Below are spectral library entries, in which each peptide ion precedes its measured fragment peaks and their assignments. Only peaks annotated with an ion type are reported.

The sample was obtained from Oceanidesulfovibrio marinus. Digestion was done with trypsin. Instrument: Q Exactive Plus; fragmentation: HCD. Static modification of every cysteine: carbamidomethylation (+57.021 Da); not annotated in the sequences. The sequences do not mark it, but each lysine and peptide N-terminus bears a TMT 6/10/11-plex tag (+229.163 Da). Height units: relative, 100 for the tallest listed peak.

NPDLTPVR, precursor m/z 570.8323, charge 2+
112.09	6	imm R-NH3
158.09	8	y1-NH3+
175.12	100	y1+
230.17	62	whole tag
316.22	19	a1+
344.21	74	b1+
354.21	35	y3-NH3+
371.24	11	y3+
441.27	5	b2+
556.29	74	b3+
561.83	9	precursor-H2O++
562.32	16	precursor-NH3++
585.37	75	y5+
651.37	13	b4-H2O+
669.38	16	b4+
752.41	8	b5-H2O+
770.42	33	b5+
797.45	39	y7+
849.46	16	b6-H2O+
966.54	11	b7+
How sure: very high, 99%

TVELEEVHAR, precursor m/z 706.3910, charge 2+
110.07	35	imm H
157.11	7	y1-H2O+
158.09	8	y1-NH3+
175.12	95	y1+
209.10	6	internal HA
230.17	86	whole tag
246.16	11	y2+
303.22	14	a1+
331.22	41	b1+
366.19	15	y3-NH3+
383.21	11	y3+
402.29	6	a2+
430.28	17	b2+
482.28	42	y4+
559.33	33	b3+
583.82	30	b8++
611.33	21	y5+
619.33	14	b9++
672.41	9	b4+
697.39	69	precursor-H2O++
697.88	100	precursor-NH3++
740.37	7	y6+
801.45	21	b5+
853.45	22	y7+
930.49	33	b6+
982.50	21	y8+
1029.57	35	b7+
1081.56	21	y9+
1166.63	12	b8+
1237.65	12	b9+
How sure: very high, 99%

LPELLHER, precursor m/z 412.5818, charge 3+
110.07	34	imm H
112.09	3	imm R-NH3
158.09	3	y1-NH3+
175.12	43	y1+
199.11	3	internal PE-CO
221.11	49	y3++
227.10	4	internal PE
230.17	16	whole tag
251.15	8	internal LH
267.11	5	internal HE
277.66	20	y4++
287.14	3	y2-NH3+
304.16	27	y2+
315.26	10	a1+
334.20	5	y5++
343.25	82	b1+
406.58	4	precursor-H2O+++
424.19	8	y3-NH3+
440.31	3	b2+
441.22	100	y3+
447.25	5	y7++
537.28	3	y4-NH3+
541.35	12	a3+
554.30	50	y4+
569.35	97	b3+
654.44	7	a4+
664.42	2	b4-H2O+
667.39	13	y5+
682.43	41	b4+
795.52	8	b5+
796.43	3	y6+
893.49	2	y7+
How sure: very high, 99%

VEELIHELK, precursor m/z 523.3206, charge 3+
102.06	2	imm E
110.07	100	imm H
230.17	12	whole tag
239.11	5	internal HE-CO
249.10	3	internal HE-H2O
251.15	2	internal IH
267.11	13	internal HE
301.24	2	a1+
329.24	4	b1+
362.18	2	internal IHE-H2O
376.28	32	y1+
378.23	48	y4++
380.19	2	internal IHE
434.77	2	y5++
458.28	5	b2+
475.78	20	b6++
489.36	53	y2+
517.32	5	precursor-H2O+++
540.30	15	b7++
559.33	3	a3+
587.32	30	b3+
596.84	2	b8++
600.39	5	y3-H2O+
618.40	54	y3+
672.41	5	a4+
700.41	54	b4+
755.46	19	y4+
785.50	3	a5+
813.49	47	b5+
868.54	1	y5+
How sure: very high, 99%